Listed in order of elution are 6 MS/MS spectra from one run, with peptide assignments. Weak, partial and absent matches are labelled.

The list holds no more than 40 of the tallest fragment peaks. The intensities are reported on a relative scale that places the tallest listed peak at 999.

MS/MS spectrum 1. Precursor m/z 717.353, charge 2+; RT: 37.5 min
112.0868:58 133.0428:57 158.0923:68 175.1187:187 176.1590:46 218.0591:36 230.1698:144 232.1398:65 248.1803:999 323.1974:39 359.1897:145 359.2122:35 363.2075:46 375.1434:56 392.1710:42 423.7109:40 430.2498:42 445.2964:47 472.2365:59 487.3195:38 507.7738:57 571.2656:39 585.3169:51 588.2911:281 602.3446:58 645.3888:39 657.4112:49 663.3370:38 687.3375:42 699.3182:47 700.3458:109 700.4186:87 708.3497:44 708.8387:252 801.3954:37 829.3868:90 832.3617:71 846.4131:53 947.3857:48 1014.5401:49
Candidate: unassigned
Precursor neutral mass: 1432.691 Da

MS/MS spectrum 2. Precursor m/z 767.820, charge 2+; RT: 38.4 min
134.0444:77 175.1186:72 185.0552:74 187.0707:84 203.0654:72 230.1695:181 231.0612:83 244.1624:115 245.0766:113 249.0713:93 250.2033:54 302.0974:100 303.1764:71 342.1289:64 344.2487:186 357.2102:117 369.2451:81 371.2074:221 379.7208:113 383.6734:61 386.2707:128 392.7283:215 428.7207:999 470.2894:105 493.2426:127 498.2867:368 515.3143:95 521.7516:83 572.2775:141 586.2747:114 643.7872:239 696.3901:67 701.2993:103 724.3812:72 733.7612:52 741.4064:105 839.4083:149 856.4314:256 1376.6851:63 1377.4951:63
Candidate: (tmt)-REPEDEGEDDD - 99%
Backbone bonds with an ion: 9 of 10
Precursor neutral mass: 1533.625 Da
Labelled peaks:
  134.04 y1
  187.07 int EG
  230.17 cleaved tag
  231.06 y2-H2O
  245.08 int ED
  249.07 y2
  302.10 int DEG
  342.13 int PED
  386.27 b1
  428.72 b5^2
  493.24 b6^2
  498.29 b2-NH3
  515.31 b2
  521.75 b7^2
  586.27 b8^2
  643.79 b9^2
  701.30 b10^2
  724.38 b4-NH3
  741.41 b4
  839.41 b5-NH3
  856.43 b5

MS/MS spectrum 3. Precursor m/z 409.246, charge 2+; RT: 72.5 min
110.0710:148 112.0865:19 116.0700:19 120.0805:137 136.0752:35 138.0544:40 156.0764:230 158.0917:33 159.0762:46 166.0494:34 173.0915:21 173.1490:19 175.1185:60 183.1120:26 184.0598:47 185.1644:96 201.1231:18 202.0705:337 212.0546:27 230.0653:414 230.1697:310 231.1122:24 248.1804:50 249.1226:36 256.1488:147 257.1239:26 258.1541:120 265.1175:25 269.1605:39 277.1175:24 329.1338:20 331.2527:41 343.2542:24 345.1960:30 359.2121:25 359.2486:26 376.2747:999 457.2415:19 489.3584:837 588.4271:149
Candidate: unidentified
Precursor neutral mass: 816.477 Da

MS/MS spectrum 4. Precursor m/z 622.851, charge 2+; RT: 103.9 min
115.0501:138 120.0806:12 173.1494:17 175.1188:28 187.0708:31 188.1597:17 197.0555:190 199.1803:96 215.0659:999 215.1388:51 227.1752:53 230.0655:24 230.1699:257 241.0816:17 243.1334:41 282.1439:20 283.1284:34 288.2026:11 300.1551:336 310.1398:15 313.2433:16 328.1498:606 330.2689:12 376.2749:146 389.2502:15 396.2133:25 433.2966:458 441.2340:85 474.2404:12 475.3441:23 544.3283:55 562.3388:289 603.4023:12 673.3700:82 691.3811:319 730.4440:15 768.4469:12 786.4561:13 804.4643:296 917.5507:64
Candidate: no peptide assigned
Precursor neutral mass: 1243.687 Da

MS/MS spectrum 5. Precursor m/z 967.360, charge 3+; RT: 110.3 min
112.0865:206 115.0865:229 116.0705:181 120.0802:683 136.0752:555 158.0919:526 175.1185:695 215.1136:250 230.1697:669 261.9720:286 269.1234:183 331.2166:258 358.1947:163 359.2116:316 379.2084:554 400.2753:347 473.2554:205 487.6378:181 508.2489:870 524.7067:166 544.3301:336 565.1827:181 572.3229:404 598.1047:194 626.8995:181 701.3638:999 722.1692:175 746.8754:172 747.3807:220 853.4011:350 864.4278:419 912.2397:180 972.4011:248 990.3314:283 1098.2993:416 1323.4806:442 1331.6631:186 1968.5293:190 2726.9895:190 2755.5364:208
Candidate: unassigned
Precursor neutral mass: 2899.058 Da

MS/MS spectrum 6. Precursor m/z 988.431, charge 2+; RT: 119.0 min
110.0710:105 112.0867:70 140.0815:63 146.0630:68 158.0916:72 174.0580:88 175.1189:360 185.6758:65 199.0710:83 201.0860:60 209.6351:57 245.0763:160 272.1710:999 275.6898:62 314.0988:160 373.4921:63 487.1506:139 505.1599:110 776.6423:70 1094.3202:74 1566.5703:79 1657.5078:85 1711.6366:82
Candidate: (ac)-MEDSEALGFEHMGLDPR - 70% / anything else - 30%
Precursor neutral mass: 1974.847 Da
Labelled peaks:
  110.07 immonium H
  112.09 immonium R-NH3
  146.06 a1
  158.09 y1-NH3
  174.06 b1
  175.12 y1
  201.09 int EA
  245.08 int ED
  272.17 y2
  487.15 b4-H2O
  505.16 b4

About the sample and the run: The sample comes from Homo sapiens. Sample conditions: strain: MIA PaCa-2; material: cells. Digestion: trypsin. The instrument in this experiment was Q Exactive.